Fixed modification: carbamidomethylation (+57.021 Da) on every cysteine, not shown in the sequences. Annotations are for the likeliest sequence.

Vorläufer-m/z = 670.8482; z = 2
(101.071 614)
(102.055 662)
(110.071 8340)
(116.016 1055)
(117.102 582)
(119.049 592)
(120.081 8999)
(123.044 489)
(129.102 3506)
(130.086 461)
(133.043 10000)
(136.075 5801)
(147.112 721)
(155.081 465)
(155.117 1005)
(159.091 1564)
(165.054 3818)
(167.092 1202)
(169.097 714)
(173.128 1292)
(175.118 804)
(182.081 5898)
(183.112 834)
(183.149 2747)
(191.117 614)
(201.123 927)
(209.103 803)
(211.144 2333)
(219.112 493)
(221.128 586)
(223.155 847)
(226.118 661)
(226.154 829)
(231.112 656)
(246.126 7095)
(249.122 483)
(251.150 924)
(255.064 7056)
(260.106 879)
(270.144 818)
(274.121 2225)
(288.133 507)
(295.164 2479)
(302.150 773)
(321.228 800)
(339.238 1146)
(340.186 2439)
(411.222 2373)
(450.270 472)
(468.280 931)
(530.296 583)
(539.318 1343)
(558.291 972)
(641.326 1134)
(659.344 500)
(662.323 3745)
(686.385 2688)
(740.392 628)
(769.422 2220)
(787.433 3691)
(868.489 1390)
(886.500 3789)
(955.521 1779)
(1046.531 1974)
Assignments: {"y1+ +Y": 182.081, "y2+ +L": 295.164, "b2+ +KP": 226.154, "b3+ +L": 339.238, "b4+ +E": 468.280, "b5+ +A": 539.318, "b6+ +F": 686.385, "b7+ +T": 787.433, "b8+ +V": 886.500, "b9+ +C": 1046.531, "b3-H2O+": 321.228, "b4-H2O+": 450.270, "b7-H2O+": 769.422, "b8-H2O+": 868.489, "internal PLE": 340.186, "internal PLEA": 411.222, "internal PLEAF": 558.291, "Imm-E": 102.055, "Imm-F": 120.081, "Imm-C(cam)": 133.043, "Imm-Y": 136.075}
Best candidate: KPLEAFTVCLY
Posterior probability: 0.99
Modified residues: only the fixed ones
Precursor neutral mass: 1339.682 Da

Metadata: Taxon: Rattus norvegicus. Sample details: method: nanoLC-MS/MS, data-dependent acquisition, label-free. The proteins underwent trypsin digestion.